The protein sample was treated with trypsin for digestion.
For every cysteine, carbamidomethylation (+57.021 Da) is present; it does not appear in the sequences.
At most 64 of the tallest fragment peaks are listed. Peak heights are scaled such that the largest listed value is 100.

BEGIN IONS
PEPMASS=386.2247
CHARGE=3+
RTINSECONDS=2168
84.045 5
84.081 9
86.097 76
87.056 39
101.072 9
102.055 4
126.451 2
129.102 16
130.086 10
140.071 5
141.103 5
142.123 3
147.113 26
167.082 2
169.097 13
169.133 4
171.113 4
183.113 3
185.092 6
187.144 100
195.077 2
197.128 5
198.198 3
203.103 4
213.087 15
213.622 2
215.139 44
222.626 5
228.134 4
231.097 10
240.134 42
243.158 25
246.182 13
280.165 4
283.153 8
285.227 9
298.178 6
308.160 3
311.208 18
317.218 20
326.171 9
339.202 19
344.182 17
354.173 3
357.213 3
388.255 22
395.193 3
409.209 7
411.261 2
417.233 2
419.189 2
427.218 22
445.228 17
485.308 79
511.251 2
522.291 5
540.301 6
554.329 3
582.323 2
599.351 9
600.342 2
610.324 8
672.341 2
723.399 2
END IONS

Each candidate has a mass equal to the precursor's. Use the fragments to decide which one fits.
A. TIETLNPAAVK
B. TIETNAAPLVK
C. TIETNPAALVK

Candidate A.

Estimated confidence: very high, 99%
Matched peaks: a2 187.144, y5 485.308, Imm-L/I 86.097, b2 215.139, internal-PAA 240.134, Imm-N 87.056, y1 147.113, y5^2 243.158, b4-18 427.218, y4 388.255, y3 317.218, internal-PAAV 339.202, b4 445.228, b3 344.182, y1-18 129.102, internal-ET-18 213.087, internal-PA 169.097, y2 246.182, y1-17 130.086, internal-ET 231.097, b3-18 326.171, Imm-K-17 84.081, y6 599.351, b5-18 540.301, internal-PA-28 141.103, b2-18 197.128, Imm-E-18 84.045, internal-ET-28 203.103, Imm-E 102.055, internal-LN 228.134, internal-AV 171.113, a4 417.233, y6-17 582.323